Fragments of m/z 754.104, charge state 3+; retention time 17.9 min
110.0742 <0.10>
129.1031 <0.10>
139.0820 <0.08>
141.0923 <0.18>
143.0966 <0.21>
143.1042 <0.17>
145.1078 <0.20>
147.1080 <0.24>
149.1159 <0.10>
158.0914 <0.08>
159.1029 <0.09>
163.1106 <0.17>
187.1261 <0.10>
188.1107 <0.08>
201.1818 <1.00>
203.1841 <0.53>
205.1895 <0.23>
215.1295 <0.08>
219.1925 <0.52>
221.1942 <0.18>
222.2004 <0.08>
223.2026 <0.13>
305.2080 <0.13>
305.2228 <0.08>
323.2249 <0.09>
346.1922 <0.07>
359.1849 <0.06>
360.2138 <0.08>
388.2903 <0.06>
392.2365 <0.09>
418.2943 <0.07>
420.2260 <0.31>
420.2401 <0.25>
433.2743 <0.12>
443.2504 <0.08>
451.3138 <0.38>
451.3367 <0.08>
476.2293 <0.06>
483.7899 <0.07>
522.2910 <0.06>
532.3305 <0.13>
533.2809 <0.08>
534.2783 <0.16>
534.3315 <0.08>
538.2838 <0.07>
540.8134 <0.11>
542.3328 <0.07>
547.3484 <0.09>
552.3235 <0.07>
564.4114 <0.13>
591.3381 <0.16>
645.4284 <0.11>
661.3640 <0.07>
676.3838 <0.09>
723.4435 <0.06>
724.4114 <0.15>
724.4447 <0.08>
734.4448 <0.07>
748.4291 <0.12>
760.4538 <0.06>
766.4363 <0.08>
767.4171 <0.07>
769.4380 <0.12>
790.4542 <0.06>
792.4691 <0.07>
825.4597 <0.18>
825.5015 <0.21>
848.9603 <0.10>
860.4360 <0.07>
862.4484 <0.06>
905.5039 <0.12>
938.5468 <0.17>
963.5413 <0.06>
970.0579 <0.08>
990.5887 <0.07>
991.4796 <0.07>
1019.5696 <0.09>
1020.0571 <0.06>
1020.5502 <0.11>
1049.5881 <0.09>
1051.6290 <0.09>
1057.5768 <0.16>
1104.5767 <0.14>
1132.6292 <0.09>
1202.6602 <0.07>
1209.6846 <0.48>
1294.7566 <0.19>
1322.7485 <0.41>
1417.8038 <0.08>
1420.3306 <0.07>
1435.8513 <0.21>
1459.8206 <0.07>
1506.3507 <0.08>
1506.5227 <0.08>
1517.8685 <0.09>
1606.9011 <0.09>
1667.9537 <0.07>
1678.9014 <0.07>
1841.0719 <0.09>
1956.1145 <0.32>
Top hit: [iTRAQ8plex]-DNK[iTRAQ8plex]NELLTC[Carbamidomethyl]IK[iTRAQ8plex]
P(correct): 0.99
Alternative assignments: none
Modifications: an iTRAQ 8-plex tag on the N-terminus, an iTRAQ 8-plex tag on K3, carbamidomethylation on C9 and an iTRAQ 8-plex tag on K11 | Molecular formula: C77[13C]21H170N25[15N]3O29S | Share of listed intensity explained: 24% | Order not fixed by the main ion series: none
Peak labels:
| m/z | ion |
|---|---|
| 451.3138 | y1 |
| 564.4114 | y2 |
| 724.4447 | y3 |
| 938.5468 | y5 |
| 1051.6290 | y6 |
| 1294.7566 | y8 |
| 1841.0719 | y10 |
| 420.2401 | b1 |
| 534.2783 | b2 |
| 483.7899 | b3^2 |
| 540.8134 | b4^2 |
| 1209.6846 | b5 |
| 1322.7485 | b6 |
| 1435.8513 | b7 |
| 848.9603 | b9^2 |
| 905.5039 | b10^2 |
| 1417.8038 | b7-18 |
| 1678.9014 | b9-18 |
| 748.4291 | parent-17^3 |

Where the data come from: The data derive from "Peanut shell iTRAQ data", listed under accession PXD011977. This one is from Arachis hypogaea. Experimental condition: run type: fraction series; material: shell; extract: high-pH reversed-phase peptide fraction; itraq channels: mixed treatment conditions. Protein cleavage by trypsin. These spectra were measured on TripleTOF 5600.